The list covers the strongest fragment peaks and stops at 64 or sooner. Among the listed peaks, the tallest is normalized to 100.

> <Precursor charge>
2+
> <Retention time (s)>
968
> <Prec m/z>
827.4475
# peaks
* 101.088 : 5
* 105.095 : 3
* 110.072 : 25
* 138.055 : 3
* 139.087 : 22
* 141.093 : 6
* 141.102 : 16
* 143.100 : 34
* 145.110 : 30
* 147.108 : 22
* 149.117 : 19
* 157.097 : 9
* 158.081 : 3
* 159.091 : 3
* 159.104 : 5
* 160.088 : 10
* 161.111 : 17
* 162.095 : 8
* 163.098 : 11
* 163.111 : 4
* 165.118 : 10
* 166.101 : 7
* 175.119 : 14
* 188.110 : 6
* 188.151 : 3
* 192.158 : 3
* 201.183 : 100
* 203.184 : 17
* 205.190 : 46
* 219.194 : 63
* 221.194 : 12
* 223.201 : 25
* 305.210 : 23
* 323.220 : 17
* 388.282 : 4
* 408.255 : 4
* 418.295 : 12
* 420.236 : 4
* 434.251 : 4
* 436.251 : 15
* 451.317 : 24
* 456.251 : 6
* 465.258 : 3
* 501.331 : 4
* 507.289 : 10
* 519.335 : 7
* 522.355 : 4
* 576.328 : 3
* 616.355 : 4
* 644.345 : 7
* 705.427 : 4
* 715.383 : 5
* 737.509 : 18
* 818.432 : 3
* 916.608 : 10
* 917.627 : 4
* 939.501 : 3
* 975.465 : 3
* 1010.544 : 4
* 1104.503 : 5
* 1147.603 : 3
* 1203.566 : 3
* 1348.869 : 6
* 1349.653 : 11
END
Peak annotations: 110.072 immonium H, 451.317 y1, 305.210 intact tag, 436.251 b1, 507.289 b2, 644.345 b3, 1104.503 b7, 715.383 b4, 616.355 a3, 408.255 a1, 1010.544 y6, 975.465 b6, 1203.566 b8, 1147.603 y7, 818.432 precursor-H2O++, 939.501 y5
Proposed peptide: [iTRAQ8plex]-MAHAMEEVK[iTRAQ8plex], 99%
Molecular formula: C57[13C]14H120N18[15N]2O20S2
Error: -2.1 ppm
Intensity explained: 18%
Bonds covered: 7 of 8
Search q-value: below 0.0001
Precursor neutral mass: 1652.880 Da

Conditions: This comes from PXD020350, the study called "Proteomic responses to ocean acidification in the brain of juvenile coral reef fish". Sample origin: Acanthochromis polyacanthus. Experimental condition: material: whole brain; time: juvenile, 5 weeks old; extract: protein, tryptic peptides, SCX fractionated; mixed channels: control and elevated CO2 (short-term, long-term, inter-generational) for sensitive and tolerant parental phenotypes. Digested with trypsin. Acquired on Q Exactive HF.